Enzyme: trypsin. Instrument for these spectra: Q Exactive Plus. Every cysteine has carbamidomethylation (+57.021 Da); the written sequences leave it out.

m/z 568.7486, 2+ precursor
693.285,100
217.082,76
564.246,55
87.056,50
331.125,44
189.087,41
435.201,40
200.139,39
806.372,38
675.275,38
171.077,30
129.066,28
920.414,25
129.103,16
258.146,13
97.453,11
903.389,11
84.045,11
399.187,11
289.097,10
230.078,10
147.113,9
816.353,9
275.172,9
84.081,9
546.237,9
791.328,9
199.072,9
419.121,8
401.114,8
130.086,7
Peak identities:
147.113: y_1 +K
275.172: y_2 +Q
435.201: y_3 +C
564.246: y_4 +E
693.285: y_5 +E
806.372: y_6 +I
920.414: y_7 +N
217.082: b_2 +TD
331.125: b_3 +N
129.103: y_1-H2O
130.086: y_1-NH3
258.146: y_2-NH3
546.237: y_4-H2O
675.275: y_5-H2O
903.389: y_7-NH3
199.072: b_2-H2O
189.087: a_2
230.078: int. DN
289.097: int. CQ
401.114: int. EEC-H2O
419.121: int. EEC
84.045: immonium E-H2O
84.081: immonium K-NH3
87.056: immonium N
Best candidate: TDNIEECQK [0.99]
Modifications: only the fixed ones
Mass error: +1.0 ppm
Intensity explained: 83%
Backbone bonds with an ion: 7 of 8
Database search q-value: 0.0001
Precursor neutral mass: 1135.483 Da